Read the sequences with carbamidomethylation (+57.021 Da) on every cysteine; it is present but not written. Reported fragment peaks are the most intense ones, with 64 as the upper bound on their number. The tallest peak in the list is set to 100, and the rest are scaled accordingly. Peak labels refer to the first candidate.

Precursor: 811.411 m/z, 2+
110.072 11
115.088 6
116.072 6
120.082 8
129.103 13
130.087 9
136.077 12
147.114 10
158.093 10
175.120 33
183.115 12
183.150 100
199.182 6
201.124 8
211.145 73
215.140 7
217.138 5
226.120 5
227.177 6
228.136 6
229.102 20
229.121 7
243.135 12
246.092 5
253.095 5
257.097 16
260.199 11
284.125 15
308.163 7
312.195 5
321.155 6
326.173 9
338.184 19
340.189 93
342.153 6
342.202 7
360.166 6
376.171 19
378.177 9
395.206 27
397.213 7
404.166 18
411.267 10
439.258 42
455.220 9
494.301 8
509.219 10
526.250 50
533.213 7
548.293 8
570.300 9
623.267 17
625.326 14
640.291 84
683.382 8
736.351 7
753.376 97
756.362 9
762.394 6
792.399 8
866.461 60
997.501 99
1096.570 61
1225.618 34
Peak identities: y1 = 175.120, y2 = 338.184, y3 = 395.206, y5 = 640.291, y6 = 753.376, y7 = 866.461, y8 = 997.501, y10 = 1225.618, b3 = 284.125, b4 = 397.213, b5 = 526.250, b6 = 625.326, b7 = 756.362, b10 = 1096.570, y1-NH3 = 158.093, y2-NH3 = 321.155, y3-NH3 = 378.177, y4-NH3 = 509.219, y5-NH3 = 623.267, y6-NH3 = 736.351, internal-PL-CO = 183.150, internal-LL-CO = 199.182, internal-EV-CO = 201.124, internal-PL = 211.145, internal-LE-CO = 215.140, internal-LL = 227.177, internal-LN = 228.136, internal-EV = 229.121, internal-LE = 243.135, internal-NM = 246.092, internal-DPL = 326.173, internal-PLE = 340.189, internal-LEV = 342.202, internal-PLEV = 439.258, internal-DPLE = 455.220, internal-PLEVM = 570.300, internal-PLEVML = 683.382, imm Y = 136.077
Sequences that fit:
1) ADPLEVMLLNMGYR - very strong, 99%
Mods: none | Calculated monoisotopic mass: 1620.8004 Da | Matched intensity: 81% | Protein match: WD and tetratricopeptide repeats protein 1 (WDTC1, Q8N5D0) | Location: 637-650 | Precursor neutral mass: 1620.807 Da

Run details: Organism: Homo sapiens. The fragments were produced by HCD.